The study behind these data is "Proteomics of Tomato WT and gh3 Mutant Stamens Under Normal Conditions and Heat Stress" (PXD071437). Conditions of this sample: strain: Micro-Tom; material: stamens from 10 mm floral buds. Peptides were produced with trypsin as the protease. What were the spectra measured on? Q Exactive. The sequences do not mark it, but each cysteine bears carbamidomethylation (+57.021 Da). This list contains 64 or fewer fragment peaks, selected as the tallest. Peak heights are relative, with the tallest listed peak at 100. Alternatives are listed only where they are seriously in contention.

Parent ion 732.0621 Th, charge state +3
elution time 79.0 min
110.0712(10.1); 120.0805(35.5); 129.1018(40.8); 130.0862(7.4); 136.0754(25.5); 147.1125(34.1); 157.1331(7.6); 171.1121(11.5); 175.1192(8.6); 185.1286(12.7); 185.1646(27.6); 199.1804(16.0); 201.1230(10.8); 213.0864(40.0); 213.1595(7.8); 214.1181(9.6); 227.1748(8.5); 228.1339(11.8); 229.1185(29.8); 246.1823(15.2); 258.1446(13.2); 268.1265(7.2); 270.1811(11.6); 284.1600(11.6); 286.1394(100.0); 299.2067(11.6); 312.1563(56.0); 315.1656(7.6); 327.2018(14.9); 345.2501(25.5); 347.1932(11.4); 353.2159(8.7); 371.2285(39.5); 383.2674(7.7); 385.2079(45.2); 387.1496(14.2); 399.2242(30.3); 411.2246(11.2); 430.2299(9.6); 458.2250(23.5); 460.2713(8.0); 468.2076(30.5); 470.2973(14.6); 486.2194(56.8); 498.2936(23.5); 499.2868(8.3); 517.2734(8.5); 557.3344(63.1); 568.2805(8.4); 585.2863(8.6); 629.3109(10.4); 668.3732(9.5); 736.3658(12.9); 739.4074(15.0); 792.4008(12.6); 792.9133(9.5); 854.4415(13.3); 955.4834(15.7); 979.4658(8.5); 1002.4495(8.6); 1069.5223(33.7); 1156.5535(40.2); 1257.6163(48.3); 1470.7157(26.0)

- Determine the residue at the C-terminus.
  Lysine, K.

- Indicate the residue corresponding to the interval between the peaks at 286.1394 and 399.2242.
  With a residue mass of 113.0841, leucine or isoleucine (L/I) matches the gap of 113.0848.

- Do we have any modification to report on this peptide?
  No reportable modification.

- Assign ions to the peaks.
  H immonium = 110.0712, y1-18 = 129.1018, y1-17 = 130.0862, y1 = 147.1125, a2 = 201.1230, internal GGV = 214.1181, internal IGG = 228.1339, b2 = 229.1185, a3 = 258.1446, b3-18 = 268.1265, internal GLV = 270.1811, b3 = 286.1394, internal GGVT = 315.1656, internal IGGV = 327.2018, y3 = 347.1932, a4 = 371.2285, internal GLVI = 383.2674, internal DGLV = 385.2079, b4 = 399.2242, y4 = 460.2713, a5 = 470.2973, b5 = 498.2936, y12(2+) = 629.3109, y6 = 668.3732, y7 = 739.4074, y16(2+) = 792.4008, y8 = 854.4415, y9 = 955.4834, y10 = 1069.5223, y11 = 1156.5535, y12 = 1257.6163, y15 = 1470.7157

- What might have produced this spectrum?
  LDGLVIIGGVTSNTDAAHLAEK
Assignment confidence: 99%

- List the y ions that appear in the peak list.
  y1, y3, y4, y6, y7, y8, y9, y10, y11, y12, y15 and y16.

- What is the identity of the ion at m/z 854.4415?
  That peak, m/z 854.4415, is y8: the last 8 residues (DAAHLAEK), charge 1+.

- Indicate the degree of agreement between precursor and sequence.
  Theory gives m/z 732.0620; the error is then +0.2 ppm.